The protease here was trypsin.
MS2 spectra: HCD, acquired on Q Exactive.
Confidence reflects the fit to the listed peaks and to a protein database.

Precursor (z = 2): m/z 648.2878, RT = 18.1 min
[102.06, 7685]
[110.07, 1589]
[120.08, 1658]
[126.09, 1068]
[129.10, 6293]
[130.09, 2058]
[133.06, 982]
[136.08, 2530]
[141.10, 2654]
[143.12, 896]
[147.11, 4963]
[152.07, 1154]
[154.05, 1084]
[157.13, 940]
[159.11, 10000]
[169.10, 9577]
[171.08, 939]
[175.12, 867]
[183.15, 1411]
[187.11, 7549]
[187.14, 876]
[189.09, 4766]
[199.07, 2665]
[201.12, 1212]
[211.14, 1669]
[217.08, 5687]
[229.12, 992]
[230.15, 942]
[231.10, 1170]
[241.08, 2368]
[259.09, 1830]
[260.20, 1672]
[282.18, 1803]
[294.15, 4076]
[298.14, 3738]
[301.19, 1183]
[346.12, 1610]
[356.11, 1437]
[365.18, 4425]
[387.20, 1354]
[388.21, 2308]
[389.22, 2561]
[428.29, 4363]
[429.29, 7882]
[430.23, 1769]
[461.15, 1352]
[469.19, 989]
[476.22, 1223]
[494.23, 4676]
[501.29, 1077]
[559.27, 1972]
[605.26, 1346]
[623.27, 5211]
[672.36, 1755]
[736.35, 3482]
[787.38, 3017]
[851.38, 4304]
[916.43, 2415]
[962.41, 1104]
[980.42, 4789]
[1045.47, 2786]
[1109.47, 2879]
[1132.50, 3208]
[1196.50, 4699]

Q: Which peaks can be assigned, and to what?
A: 102.06: Imm-E, 129.10: y1-H2O, 130.09: y1-NH3, 147.11: y1, 159.11: a2, 169.10: b2-H2O, 187.11: b2, 189.09: SE-CO internal, 199.07: SE-H2O internal, 201.12: DL-CO internal, 217.08: SE internal, 229.12: DL internal, 230.15: y2-CH4SO, 231.10: EE-CO internal, 241.08: EE-H2O internal, 259.09: EE internal, 294.15: y2, 298.14: b3-H2O, 301.19: y3-CH4SO, 346.12: SEE internal, 365.18: y3, 430.23: y4-CH4SO, 461.15: SEED internal, 476.22: y4-H2O, 494.23: y4, 559.27: y5-CH4SO, 605.26: y5-H2O, 623.27: y5, 672.36: y6-CH4SO, 736.35: y6, 787.38: y7-CH4SO, 851.38: y7, 916.43: y8-CH4SO, 962.41: y8-H2O, 980.42: y8, 1045.47: y9-CH4SO, 1109.47: y9, 1132.50: y10-CH4SO, 1196.50: y10

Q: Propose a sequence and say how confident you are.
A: VSEEDLEEAM(ox)K - firm

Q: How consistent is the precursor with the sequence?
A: Calculated m/z 648.2872 implies an error of +0.9 ppm.